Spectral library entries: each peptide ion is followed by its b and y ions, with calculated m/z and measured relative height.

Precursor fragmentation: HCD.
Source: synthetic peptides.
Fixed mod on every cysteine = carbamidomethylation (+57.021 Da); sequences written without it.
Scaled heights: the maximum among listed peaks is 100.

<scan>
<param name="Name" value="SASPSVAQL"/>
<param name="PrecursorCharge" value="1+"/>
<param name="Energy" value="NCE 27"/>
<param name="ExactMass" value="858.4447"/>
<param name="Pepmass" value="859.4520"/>
<x>246.11 260.16 331.20 343.16 430.19 430.27 529.26 600.30 614.35 701.38 728.36</x>
<y>5 10 9 3 8 5 29 31 100 23 20</y>
<assignment>"b3" "y2" "y3" "b4" "b5" "y4" "b6" "b7" "y6" "y7" "b8"</assignment>
</scan>

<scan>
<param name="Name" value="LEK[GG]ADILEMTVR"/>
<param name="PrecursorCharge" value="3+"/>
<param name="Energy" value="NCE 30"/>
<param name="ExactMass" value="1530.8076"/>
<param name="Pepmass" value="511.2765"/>
<x>175.12 243.13 253.64 274.19 374.70 375.24 392.71 485.27 506.28 513.78 556.31 635.32 645.35 671.34 748.40 784.42 897.50 976.51 1026.55</x>
<y>18 16 3 5 4 25 3 7 55 1 4 100 4 19 24 44 6 2 4</y>
<assignment>"y1" "b2" "y4²⁺" "y2" "y6²⁺" "y3" "b6²⁺" "b3" "y4" "b8²⁺" "b4" "y5" "y10²⁺" "b5" "y6" "b6" "b7" "y8" "b8"</assignment>
</scan>

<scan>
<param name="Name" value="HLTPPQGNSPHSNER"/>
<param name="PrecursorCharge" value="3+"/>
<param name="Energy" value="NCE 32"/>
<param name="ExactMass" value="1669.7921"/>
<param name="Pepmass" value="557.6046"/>
<x>175.12 251.15 321.65 352.20 366.20 370.18 418.20 499.23 505.24 611.78 642.30 660.31 710.83 731.38 739.35 826.38 932.46 997.44 1125.50 1222.56</x>
<y>6 58 5 16 3 13 3 4 10 26 6 100 22 4 19 5 2 9 4 14</y>
<assignment>"y1" "b2" "y5²⁺" "b3" "b7²⁺" "y6²⁺" "y3" "y9²⁺" "y4" "y11²⁺" "y5" "y12²⁺" "y13²⁺" "b7" "y6" "y7" "b9" "y9" "y10" "y11"</assignment>
</scan>

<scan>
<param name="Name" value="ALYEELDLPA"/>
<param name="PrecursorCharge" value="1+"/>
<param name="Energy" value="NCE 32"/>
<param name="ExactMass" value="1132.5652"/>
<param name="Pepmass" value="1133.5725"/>
<x>185.13 187.11 300.19 348.19 415.22 477.23 528.30 606.28 719.36 834.39 947.47</x>
<y>36 40 10 67 6 71 5 100 37 98 13</y>
<assignment>"b2" "y2" "y3" "b3" "y4" "b4" "y5" "b5" "b6" "b7" "b8"</assignment>
</scan>

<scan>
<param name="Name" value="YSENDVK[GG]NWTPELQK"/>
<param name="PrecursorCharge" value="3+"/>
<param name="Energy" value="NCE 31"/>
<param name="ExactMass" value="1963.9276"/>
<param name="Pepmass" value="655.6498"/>
<x>147.11 251.10 275.17 307.68 358.20 380.15 388.26 494.19 517.30 532.74 609.22 614.35 625.78 629.33 678.87 708.28 715.40 736.38 793.40 857.92 901.48 950.42 1015.52 1064.46 1257.66</x>
<y>10 12 9 10 2 1 14 2 5 1 8 100 2 5 2 6 38 2 2 3 18 3 19 3 6</y>
<assignment>"y1" "b2" "y2" "y5²⁺" "y6²⁺" "b3" "y3" "b4" "y4" "b8²⁺" "b5" "y5" "b9²⁺" "y9²⁺" "y10²⁺" "b6" "y6" "y11²⁺" "y12²⁺" "y13²⁺" "y7" "b7" "y8" "b8" "y9"</assignment>
</scan>

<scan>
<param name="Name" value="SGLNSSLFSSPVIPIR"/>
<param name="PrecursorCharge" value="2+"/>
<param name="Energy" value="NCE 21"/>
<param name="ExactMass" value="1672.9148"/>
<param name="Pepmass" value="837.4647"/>
<x>175.12 258.14 372.19 385.26 459.22 498.34 546.25 659.34 694.46 708.90 765.44 781.49 806.40 868.53 893.44 980.47 1015.59 1128.68 1176.59 1215.71 1289.67 1302.74 1416.78 1499.81</x>
<y>4 3 7 100 6 9 5 13 40 3 1 23 13 42 7 11 47 15 6 12 35 8 2 2</y>
<assignment>"y1" "b3" "b4" "y3" "b5" "y4" "b6" "b7" "y6" "y13²⁺" "y14²⁺" "y7" "b8" "y8" "b9" "b10" "y9" "y10" "b12" "y11" "b13" "y12" "y13" "b15"</assignment>
</scan>

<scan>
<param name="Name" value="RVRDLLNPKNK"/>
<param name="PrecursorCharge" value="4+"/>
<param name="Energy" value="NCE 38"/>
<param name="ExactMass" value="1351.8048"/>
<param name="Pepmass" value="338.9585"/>
<x>147.11 206.64 243.66 256.18 261.16 264.16 320.70 377.24 389.25 434.26 486.30 640.39</x>
<y>4 5 2 2 13 100 14 7 4 8 7 1</y>
<assignment>"y1" "b3²⁺" "y4²⁺" "b2" "y2" "b4²⁺" "b5²⁺" "b6²⁺" "y3" "b7²⁺" "y4" "b5"</assignment>
</scan>

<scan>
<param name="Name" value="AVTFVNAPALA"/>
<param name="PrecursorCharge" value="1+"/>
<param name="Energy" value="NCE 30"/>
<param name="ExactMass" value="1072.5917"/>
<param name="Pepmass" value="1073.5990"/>
<x>171.11 203.14 272.16 371.23 419.23 442.27 518.30 632.34 703.38</x>
<y>9 13 37 100 49 27 26 15 85</y>
<assignment>"b2" "y2" "b3" "y4" "b4" "y5" "b5" "b6" "b7"</assignment>
</scan>

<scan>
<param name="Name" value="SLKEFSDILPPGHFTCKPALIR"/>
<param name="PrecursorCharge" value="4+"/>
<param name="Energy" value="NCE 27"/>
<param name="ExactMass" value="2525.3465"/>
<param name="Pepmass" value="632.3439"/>
<x>175.12 201.12 285.19 404.20 458.26 460.74 498.61 536.30 569.38 605.33 621.84 650.35 690.37 692.36 698.88 747.41 776.08 803.95 807.39 835.43 920.47 958.55 1033.56</x>
<y>2 2 2 3 1 2 34 1 7 2 2 2 1 2 25 100 1 5 20 1 25 1 7</y>
<assignment>"y1" "b2" "y5²⁺" "b7²⁺" "b4" "b8²⁺" "y13³⁺" "y14³⁺" "y5" "b5" "y10²⁺" "y11²⁺" "y18³⁺" "b6" "y12²⁺" "y13²⁺" "y20³⁺" "y14²⁺" "b7" "b15²⁺" "b8" "y8" "b9"</assignment>
</scan>

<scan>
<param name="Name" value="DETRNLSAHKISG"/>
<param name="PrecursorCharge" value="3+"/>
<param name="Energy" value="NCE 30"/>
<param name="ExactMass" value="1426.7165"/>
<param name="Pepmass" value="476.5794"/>
<x>163.07 245.08 251.62 271.16 276.16 306.68 308.64 350.19 365.18 404.25 406.73 408.70 502.23 512.74 541.31 541.81 576.79 592.33 612.35 616.27 633.33 656.85 676.85 699.38 729.35 816.38 887.42 1024.48</x>
<y>52 37 4 55 6 20 15 22 13 40 6 13 12 12 64 7 60 76 51 100 38 7 5 35 34 20 25 5</y>
<assignment>"y2" "b2" "b4²⁺" "y5²⁺" "y3" "y6²⁺" "b5²⁺" "y7²⁺" "b6²⁺" "y4" "y8²⁺" "b7²⁺" "b4" "b9²⁺" "y5" "y10²⁺" "b10²⁺" "y11²⁺" "y6" "b5" "b11²⁺" "y12²⁺" "b12²⁺" "y7" "b6" "b7" "b8" "b9"</assignment>
</scan>